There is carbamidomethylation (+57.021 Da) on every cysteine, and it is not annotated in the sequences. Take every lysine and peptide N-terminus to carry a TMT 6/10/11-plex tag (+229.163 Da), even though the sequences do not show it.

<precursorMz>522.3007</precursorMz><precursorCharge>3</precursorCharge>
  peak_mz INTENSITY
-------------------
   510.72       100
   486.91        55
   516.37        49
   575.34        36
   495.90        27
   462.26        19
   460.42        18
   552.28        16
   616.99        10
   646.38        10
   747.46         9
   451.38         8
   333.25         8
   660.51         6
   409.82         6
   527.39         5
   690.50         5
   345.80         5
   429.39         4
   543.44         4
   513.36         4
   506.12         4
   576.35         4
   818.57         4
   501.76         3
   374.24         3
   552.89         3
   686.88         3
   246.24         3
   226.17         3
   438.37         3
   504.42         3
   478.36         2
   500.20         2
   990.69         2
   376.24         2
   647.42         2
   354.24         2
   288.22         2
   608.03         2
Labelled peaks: {"246.24": "y(2) +AR", "333.25": "y(3) +S", "462.26": "y(4) +E", "575.34": "y(5) +I", "646.38": "y(6) +A", "747.46": "y(7) +T", "374.24": "y(7)²⁺", "438.37": "y(8)²⁺ +Q", "527.39": "b(3) +LAL", "690.50": "b(4) +Y", "818.57": "b(5) +Q", "460.42": "b(6)²⁺ +T", "990.69": "b(7) +A", "495.90": "b(7)²⁺", "552.28": "b(8)²⁺ +I", "616.99": "b(9)²⁺ +E", "660.51": "b(10)²⁺ +S", "429.39": "y(8)-H2O²⁺", "510.72": "y(9)-H2O²⁺", "451.38": "b(6)-H2O²⁺", "486.91": "b(7)-H2O²⁺", "543.44": "b(8)-H2O²⁺", "516.37": "prec-H2O³⁺", "647.42": "y(6) M+1"}
Putative peptide: LALYQTAIESAR, very strong
Elemental formula: C67[13C]4H118N17[15N]O21
Mass error: -1.3 ppm
Share of listed intensity explained: 89%
From protein: Coiled-coil and C2 domain-containing protein 1A (CC2D1A, Q6P1N0)
Location: 144-155
Measured neutral mass: 1563.880 Da
Order not fixed by the main ion series: L1-L3, A11-R12

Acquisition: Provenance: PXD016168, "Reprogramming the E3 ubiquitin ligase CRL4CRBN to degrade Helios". Material from Homo sapiens was analysed. Recorded for this sample: run type: fraction series; strain: Jurkat; material: cells; health: T-cell acute lymphoblastic leukemia cell line; time: 4 hours; tmt channels: vehicle (DMSO) x3, ALV1 1 µM, ALV2 1 µM; fraction: 22. The proteins underwent trypsin digestion. The instrument was Orbitrap Fusion Lumos, and the fragmentation method was CID. Low-resolution MS/MS; allow 0.5 m/z on fragment masses.